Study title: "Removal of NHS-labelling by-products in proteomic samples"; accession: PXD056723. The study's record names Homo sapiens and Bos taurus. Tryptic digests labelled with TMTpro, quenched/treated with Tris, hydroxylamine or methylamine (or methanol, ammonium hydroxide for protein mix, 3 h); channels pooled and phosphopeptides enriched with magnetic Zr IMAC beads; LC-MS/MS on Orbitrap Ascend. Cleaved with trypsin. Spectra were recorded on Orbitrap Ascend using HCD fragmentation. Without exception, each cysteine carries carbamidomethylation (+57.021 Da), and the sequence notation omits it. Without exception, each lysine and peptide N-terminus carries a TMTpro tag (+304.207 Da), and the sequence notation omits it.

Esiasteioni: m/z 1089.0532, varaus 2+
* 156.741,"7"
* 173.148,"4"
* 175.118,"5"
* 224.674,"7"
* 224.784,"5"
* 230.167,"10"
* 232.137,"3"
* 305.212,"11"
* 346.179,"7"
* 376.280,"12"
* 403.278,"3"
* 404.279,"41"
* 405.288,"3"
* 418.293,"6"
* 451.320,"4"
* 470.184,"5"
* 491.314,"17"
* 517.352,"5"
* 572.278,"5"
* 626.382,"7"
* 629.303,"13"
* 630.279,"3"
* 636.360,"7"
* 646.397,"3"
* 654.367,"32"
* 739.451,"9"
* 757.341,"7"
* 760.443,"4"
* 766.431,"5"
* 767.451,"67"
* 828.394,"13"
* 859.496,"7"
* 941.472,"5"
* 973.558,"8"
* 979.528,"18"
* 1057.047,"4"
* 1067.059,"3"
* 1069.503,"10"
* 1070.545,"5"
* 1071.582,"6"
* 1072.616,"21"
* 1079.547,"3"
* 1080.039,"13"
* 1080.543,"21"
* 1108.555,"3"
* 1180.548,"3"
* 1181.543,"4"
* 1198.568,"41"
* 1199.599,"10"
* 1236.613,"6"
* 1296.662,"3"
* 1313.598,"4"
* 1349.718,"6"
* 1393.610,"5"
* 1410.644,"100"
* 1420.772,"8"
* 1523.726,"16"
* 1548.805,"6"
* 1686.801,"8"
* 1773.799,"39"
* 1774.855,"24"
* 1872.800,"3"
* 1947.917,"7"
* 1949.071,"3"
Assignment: VSYIPDEQIAQGPENGR (confidence 0.99)
Modifications: only the fixed ones
Explained intensity: 74%
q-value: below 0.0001
Protein: Insulin-like growth factor 2 mRNA-binding protein 1 (IGF2BP1, Q9NZI8)
Position in protein: 151-167
Species: Homo sapiens
Measured neutral mass: 2176.092 Da
Order not fixed by the main ion series: P13-E14
Peak labels: 175.118 (y1), 232.137 (y2), 305.212 (intact tag), 346.179 (y3), 376.280 (a1), 404.279 (b1), 470.184 (int. PDEQ), 491.314 (b2), 572.278 (y5), 626.382 (a3), 629.303 (y6), 636.360 (b3-H2O), 654.367 (b3), 757.341 (y7), 767.451 (b4), 828.394 (y8), 941.472 (y9), 979.528 (b6), 1080.039 (precursor-H2O++), 1080.543 (precursor-NH3++), 1108.555 (b7), 1180.548 (y11-H2O), 1181.543 (y11-NH3), 1198.568 (y11), 1236.613 (b8), 1313.598 (y12), 1349.718 (b9), 1393.610 (y13-NH3), 1410.644 (y13), 1420.772 (b10), 1523.726 (y14), 1548.805 (b11), 1686.801 (y15), 1773.799 (y16)